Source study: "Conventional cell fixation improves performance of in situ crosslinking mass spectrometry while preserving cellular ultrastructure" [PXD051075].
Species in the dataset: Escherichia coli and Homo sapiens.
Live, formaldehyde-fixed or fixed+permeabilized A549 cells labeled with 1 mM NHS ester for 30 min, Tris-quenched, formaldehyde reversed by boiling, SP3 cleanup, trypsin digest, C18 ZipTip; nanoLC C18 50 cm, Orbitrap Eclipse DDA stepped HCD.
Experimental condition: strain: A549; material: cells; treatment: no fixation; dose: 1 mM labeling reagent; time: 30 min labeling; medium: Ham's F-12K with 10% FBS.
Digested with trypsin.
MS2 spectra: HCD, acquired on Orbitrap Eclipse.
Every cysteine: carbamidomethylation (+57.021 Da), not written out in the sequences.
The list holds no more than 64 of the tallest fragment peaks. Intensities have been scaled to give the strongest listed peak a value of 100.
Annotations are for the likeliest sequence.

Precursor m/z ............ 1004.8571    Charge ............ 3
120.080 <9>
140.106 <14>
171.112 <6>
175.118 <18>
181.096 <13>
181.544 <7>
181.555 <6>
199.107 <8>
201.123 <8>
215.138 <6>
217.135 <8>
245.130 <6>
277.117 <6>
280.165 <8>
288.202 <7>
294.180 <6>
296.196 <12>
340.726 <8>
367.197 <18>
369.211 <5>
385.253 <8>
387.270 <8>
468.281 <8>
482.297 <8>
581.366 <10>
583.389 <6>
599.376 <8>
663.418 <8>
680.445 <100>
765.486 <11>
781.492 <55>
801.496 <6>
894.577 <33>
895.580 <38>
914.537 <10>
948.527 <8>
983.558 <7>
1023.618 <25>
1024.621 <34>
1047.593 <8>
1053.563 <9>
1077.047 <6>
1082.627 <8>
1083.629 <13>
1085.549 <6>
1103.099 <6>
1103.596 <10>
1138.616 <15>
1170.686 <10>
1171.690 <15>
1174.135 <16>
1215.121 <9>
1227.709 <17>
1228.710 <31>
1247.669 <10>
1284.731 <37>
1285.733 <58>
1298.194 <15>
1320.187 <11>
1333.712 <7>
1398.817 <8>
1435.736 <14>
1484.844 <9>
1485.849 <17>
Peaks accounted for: [(120.080, "immonium F"), (175.118, "y1"), (288.202, "y2"), (1053.563, "y17++"), (1103.099, "y18++"), (1103.596, "y18++ isotope"), (1138.616, "y19++"), (1174.135, "y20++"), (1247.669, "y21++"), (1298.194, "y22++"), (1333.712, "y23++")]
Likeliest peptide: GSTTATFAAVVLYVEN[+0.9840]ERWDGVPFILR
Est. probability: 45%
Lower-ranked matches: anything else (prob. 55%)